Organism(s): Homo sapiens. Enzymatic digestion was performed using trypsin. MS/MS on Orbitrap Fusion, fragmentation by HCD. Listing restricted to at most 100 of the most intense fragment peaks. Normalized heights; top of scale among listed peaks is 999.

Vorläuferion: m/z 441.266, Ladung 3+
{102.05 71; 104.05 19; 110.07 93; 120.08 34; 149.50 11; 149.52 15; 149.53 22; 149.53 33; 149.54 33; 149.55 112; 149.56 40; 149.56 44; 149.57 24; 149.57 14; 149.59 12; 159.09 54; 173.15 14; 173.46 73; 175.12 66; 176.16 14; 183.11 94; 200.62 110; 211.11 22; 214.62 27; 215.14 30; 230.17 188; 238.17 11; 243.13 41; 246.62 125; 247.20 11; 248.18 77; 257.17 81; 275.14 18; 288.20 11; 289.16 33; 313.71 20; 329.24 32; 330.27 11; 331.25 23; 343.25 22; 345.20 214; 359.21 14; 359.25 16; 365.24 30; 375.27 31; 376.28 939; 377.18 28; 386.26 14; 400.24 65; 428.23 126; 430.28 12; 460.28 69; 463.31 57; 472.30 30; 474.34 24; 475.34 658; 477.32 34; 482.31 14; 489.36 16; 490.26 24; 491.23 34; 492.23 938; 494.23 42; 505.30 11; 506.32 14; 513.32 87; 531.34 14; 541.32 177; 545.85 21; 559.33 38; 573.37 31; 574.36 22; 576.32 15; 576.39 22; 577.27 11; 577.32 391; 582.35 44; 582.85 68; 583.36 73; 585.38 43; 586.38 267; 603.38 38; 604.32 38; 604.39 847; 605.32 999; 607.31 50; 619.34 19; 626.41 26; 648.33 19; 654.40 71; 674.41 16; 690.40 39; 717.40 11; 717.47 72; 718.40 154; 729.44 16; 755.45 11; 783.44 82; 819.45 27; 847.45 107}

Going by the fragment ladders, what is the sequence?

The precursor appears at m/z 441.266 with charge 3+; its neutral mass is 1320.776 Da.

For the y series, read from the C-terminus and start from water plus a proton (19.018):
y1 376.28: +357.26 = K(+229.16)
y2 475.34: +99.06 = V
y3 604.39: +129.05 = E
y4 717.47: +113.08 = L/I
Spacing between the final y ion and MH+: 604.31 = a gap of unknown composition

In the b series, reading runs from the N-terminus and begins at a proton (1.007):
b1 345.20: +344.19 = D with the terminal +229.16
b2 492.23: +147.03 = M(+15.99)
b3 605.32: +113.09 = L/I
b4 718.40: +113.08 = L/I
b5 847.45: +129.05 = E
Subtracting water and the last b ion from MH+: 456.32 = possibly K(+229.16) + V (order not shown)

For the matched peptide, [TMT6plex]-DM[Oxidation]LLEVK[TMT6plex], the calculated mass is 1320.773 Da. The steps do not tell L from I, so the letters chosen there are not shown by the ladders.

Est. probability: 0.99
Fragment assignments:
  605.32 b3
  376.28 y1
  492.23 b2
  604.39 y3
  475.34 y2
  577.32 a3
  586.38 y3-H2O
  345.20 b1
  230.17 intact tag
  541.32 b3-CH4SO
  718.40 b4
  428.23 b2-CH4SO
  847.45 b5
  783.44 b5-CH4SO
  717.47 y4
  102.05 immonium E
  654.40 b4-CH4SO
  243.13 LE internal
  690.40 a4
  215.14 LE-CO internal
  819.45 a5
  104.05 immonium M
  359.25 y1-NH3
  238.17 y2++